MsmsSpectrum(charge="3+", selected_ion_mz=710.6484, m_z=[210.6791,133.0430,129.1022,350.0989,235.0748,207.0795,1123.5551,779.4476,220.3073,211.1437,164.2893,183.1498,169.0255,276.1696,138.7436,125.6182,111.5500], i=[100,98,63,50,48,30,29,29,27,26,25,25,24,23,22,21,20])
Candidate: M[Oxidation]SDAPLTDC[Carbamidomethyl]PSC[Carbamidomethyl]GTAGAFKK
Chance of being right: 0.60
Neutral mass: 2128.923 Da
Fragment annotation: 129.10 [y1-H2O] | 133.04 [immonium C(cam)] | 207.08 [a2] | 235.07 [b2] | 350.10 [b3] | 779.45 [y8] | 1123.56 [y11]

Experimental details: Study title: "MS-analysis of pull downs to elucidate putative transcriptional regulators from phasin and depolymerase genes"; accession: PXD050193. Sample from Cupriavidus necator H16. Experimental condition: strain: Re2058/pCB113 (derived from H16); material: promoter pull-down eluate from crude protein extract; medium: mineral salts medium with canola oil and urea; treatment: promoter DNA pull-down. Enzymatic digestion was performed using trypsin. Acquired on Q Exactive HF. Peaks come from MaxQuant's processed lists, in which most multiply charged fragments are given as 1+.